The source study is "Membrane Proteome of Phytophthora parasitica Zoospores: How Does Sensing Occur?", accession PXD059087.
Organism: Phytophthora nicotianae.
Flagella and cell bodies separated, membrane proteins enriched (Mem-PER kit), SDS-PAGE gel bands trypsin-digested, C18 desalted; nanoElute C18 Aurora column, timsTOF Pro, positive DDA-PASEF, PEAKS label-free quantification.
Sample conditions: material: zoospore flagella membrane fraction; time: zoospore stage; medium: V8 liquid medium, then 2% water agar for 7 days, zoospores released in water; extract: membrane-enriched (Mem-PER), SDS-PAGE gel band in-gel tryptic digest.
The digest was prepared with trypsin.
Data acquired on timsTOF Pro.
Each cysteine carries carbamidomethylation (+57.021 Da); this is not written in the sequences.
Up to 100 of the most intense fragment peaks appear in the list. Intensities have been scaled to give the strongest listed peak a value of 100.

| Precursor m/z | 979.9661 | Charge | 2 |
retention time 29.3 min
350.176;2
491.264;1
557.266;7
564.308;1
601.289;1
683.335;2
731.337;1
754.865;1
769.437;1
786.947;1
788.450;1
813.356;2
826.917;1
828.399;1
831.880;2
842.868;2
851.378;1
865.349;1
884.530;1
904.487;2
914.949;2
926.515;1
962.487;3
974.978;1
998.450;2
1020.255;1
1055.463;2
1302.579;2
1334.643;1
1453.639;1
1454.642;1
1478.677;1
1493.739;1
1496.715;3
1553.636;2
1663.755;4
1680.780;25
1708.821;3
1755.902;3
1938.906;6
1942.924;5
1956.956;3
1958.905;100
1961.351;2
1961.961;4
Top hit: SYKPGSCAFGPQDTLAPY, very likely, 85%
PTMs: only the fixed ones
Explained intensity: 67%
Bond coverage: 7 of 17
Protein match: PLANT CADMIUM RESISTANCE 3 protein (AM587_10014903, W2JK00)
Taxon: Phytophthora nicotianae
Observed mass: 1957.918 Da
Order not fixed by the main ion series: S1-Y2, K3-A8, P11-D13, T14-L15, P17-Y18
Annotated peaks: y3 = 350.176, y5 = 564.308, y16 = 1708.821, b8 = 851.378, b9 = 998.450, b10 = 1055.463, b16 = 1680.780, b16-NH3 = 1663.755, b16-H2O(2+) = 831.880, p = 1958.905